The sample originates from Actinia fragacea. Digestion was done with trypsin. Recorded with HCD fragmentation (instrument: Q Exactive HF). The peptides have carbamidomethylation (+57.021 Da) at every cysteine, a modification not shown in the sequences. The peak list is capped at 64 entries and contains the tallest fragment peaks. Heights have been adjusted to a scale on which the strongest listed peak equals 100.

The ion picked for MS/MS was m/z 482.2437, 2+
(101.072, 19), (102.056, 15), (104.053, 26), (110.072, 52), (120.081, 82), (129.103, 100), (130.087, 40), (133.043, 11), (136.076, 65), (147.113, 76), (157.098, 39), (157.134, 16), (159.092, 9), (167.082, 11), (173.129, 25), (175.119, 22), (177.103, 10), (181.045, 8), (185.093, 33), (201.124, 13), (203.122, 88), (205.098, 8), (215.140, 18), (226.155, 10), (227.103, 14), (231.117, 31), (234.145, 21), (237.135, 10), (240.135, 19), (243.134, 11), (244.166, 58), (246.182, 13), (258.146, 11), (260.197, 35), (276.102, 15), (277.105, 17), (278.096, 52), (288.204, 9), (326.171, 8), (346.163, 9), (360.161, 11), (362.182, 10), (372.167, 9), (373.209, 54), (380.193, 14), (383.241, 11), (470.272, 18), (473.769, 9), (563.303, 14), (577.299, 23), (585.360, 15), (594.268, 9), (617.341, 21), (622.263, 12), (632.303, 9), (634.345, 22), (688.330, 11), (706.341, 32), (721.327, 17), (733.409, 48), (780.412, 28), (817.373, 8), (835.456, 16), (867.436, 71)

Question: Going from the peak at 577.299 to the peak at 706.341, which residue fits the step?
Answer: The two peaks differ by 129.042; this matches glutamate (E), residue mass 129.043.

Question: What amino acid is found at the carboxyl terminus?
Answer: Lysine (K).

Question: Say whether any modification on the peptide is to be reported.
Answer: Negative.

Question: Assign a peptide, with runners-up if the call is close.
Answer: GSIEGFPEK (0.99)

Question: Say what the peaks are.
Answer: 102.056 = E immonium, 120.081 = F immonium, 129.103 = y1-H2O, 130.087 = y1-NH3, 147.113 = y1, 240.135 = b3-H2O, 258.146 = b3, 373.209 = y3, 577.299 = y5, 688.330 = b7, 706.341 = y6, 817.373 = b8

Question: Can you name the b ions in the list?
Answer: b3, b7 and b8.

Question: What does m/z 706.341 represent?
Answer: The peak at m/z 706.341 is assigned to y6, which represents the last 6 residues (EGFPEK), charge 1+.

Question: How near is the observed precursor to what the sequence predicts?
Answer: The error is +2.0 ppm, given a calculated m/z of 482.2427.

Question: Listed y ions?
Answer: y1, y3, y5 and y6.